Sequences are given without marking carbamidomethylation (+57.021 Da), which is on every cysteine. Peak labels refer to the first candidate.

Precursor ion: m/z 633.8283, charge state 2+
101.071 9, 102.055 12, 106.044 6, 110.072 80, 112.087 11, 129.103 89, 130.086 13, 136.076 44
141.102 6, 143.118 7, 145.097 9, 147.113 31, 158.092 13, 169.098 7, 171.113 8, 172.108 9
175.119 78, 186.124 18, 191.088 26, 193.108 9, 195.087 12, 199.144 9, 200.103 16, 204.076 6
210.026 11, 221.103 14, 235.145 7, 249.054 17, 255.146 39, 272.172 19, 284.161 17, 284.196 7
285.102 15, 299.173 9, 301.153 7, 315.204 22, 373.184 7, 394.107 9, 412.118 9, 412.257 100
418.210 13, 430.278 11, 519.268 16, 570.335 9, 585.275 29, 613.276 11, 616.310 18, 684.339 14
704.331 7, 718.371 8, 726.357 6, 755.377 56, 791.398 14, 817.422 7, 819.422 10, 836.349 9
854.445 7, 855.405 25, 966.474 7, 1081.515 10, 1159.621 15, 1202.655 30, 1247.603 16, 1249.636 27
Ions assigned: y1+ = 147.113 | y3+ = 315.204 | y4+ = 412.257 | b2+ = 285.102 | b6+ = 613.276 | b7+ = 726.357 | b8+ = 855.405 | y1-H2O+ = 129.103 | y1-NH3+ = 130.086 | b2-CH4SO+ = 221.103 | internal AVL = 284.196 | imm E = 102.055 | imm H = 110.072
Call: HM[Oxidation]GTAVLEPPAK [0.99]
PTMs: oxidation on M2; Formula: C55H91N15O17S; Precursor error: -1.4 ppm; Source protein: Phosphoenolpyruvate-protein phosphotransferase (ptsI, A0ABY3ZB37); Taxon: Streptomyces rimosus; Neutral mass: 1265.642 Da; Order taken from the database: H1-M2, G3-V6, P10-A11

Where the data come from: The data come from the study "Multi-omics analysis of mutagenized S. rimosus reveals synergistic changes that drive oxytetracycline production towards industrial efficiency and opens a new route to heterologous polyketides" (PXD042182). The biological material was derived from Streptomyces rimosus subsp. rimosus. Conditions of this sample: material: cells. Peptides were produced with trypsin as the protease. The spectra were recorded on Q Exactive HF. Multiply charged fragments may be listed at their singly charged m/z, since the data were charge-deconvoluted.